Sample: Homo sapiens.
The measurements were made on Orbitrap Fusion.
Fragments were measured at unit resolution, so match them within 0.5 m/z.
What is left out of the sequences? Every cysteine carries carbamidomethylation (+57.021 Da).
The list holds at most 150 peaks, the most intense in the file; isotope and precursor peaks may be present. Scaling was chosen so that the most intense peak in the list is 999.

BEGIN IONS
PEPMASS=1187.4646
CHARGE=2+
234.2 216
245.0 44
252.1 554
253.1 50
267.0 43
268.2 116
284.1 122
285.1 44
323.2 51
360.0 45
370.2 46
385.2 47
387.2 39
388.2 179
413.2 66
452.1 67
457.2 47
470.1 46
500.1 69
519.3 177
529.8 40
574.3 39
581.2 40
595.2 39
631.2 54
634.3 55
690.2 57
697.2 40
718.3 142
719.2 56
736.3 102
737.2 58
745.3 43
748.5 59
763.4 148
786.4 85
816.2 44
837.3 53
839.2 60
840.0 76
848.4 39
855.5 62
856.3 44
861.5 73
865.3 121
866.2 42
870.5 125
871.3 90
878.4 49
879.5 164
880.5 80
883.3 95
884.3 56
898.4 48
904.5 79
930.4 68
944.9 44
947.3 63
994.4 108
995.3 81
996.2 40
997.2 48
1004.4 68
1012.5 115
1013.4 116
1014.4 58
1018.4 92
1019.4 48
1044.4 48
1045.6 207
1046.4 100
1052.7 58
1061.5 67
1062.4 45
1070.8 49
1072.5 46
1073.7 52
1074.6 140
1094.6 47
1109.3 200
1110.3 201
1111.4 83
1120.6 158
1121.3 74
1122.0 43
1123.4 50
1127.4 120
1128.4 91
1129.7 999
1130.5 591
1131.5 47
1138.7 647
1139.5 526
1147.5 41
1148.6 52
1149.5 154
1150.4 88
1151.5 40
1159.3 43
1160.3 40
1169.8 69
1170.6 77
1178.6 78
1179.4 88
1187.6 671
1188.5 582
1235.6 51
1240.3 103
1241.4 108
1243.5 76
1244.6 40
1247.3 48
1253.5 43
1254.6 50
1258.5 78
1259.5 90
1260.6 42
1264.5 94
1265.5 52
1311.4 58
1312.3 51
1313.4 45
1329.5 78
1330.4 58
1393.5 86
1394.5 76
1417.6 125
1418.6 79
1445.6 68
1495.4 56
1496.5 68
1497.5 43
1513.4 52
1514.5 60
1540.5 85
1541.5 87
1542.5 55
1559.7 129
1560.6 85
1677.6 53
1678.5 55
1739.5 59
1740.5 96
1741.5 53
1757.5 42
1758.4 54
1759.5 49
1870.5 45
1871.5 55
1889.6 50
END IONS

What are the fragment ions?
parent-H3PO4^2+ 1138.7, y2 252.1, y2-H2O 234.2, y18-H3PO4^2+ or y8 1045.6, b19^2+ or b10-NH3 1110.3, b10-H2O 1109.3, y3 388.2, y4 519.3, b16-H3PO4^2+ or y14-H2O^2+ 879.5, y10-H3PO4 1149.5, y6 763.4, b7-H2O 718.3, b3 284.1, b8-H2O 865.3, b10 1127.4, b9 1012.5, b9-H2O 994.4, b7 736.3, b15 1740.5, b8 883.3, y11-H3PO4 1264.5, y9-H3PO4 1018.4, b10 isotope 1128.4, y10-H3PO4 isotope 1150.4, parent-NH3^2+ 1179.4, y12-H3PO4 1393.5, b9-H2O isotope 995.3, b11 1258.5, b12 1329.5, y12-H3PO4 isotope 1394.5, b13 1496.5, b5-H2O 452.1, b12 isotope 1330.4, b7 isotope 737.2, b7-H2O isotope 719.2, b8 isotope 884.3, y5 634.3, b16-H3PO4 isotope 1758.4, b15 isotope 1741.5, y11-H3PO4 isotope 1265.5, b4-H2O 323.2, y7 878.4, y9-H3PO4 isotope 1019.4, b5 470.1, b13 isotope 1497.5, y6-H2O 745.3, b8-H2O isotope 866.2, b16-H3PO4 1757.5, b6-H2O 581.2

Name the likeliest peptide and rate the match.
EGPGEEHFEDMAS[Phospho]DEDMK[Label:13C(6)15N(2)]PK[Label:13C(6)15N(2)]
Confidence: firm

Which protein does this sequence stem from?
AT-rich interactive domain-containing protein 3A (ARID3A, Q99856), residues 107 to 126.

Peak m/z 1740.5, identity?
Ion: b15. m/z: 1740.5. Corresponds to the first 15 residues (EGPGEEHFEDMASDE), charge 1+.